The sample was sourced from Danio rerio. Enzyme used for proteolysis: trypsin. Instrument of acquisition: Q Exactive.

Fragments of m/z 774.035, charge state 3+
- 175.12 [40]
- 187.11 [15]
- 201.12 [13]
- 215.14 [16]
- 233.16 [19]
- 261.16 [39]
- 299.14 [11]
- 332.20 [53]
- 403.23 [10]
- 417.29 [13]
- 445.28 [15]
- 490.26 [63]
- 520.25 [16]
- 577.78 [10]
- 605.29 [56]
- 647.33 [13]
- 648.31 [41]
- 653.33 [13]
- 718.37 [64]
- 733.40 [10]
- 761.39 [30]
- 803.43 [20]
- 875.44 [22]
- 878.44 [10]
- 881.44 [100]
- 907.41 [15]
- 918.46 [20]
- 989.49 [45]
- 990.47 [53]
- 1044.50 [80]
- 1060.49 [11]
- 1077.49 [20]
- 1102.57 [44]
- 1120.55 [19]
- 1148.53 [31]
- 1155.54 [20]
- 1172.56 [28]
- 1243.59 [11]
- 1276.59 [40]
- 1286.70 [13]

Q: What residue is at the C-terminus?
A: R, that is, arginine.

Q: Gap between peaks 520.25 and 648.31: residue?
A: With a residue mass of 128.06, glutamine (Q) matches the gap of 128.06.

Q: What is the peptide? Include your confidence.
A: AREYQLNDSAQYYLDSLDR
Assignment confidence: firm

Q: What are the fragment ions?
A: y1 = 175.12 | internal SL = 201.12 | y3 = 403.23 | y4 = 490.26 | b4 = 520.25 | y9-H2O²⁺ = 577.78 | y5 = 605.29 | b5 = 648.31 | y6 = 718.37 | a6 = 733.40 | b6 = 761.39 | b7 = 875.44 | y7 = 881.44 | b15-NH3²⁺ = 907.41 | b8 = 990.47 | y8 = 1044.50 | b9 = 1077.49 | b10 = 1148.53 | y9-NH3 = 1155.54 | y9 = 1172.56 | y10 = 1243.59 | b11 = 1276.59
Probably co-isolated: IFAIIADGVANESVK/2 at m/z 773.93, with b2 = 261.16 | b3 = 332.20 | b4 = 445.28 | y6 = 647.33 | y8 = 803.43 | y9 = 918.46 | y10 = 989.49 | y11 = 1102.57 | y13 = 1286.70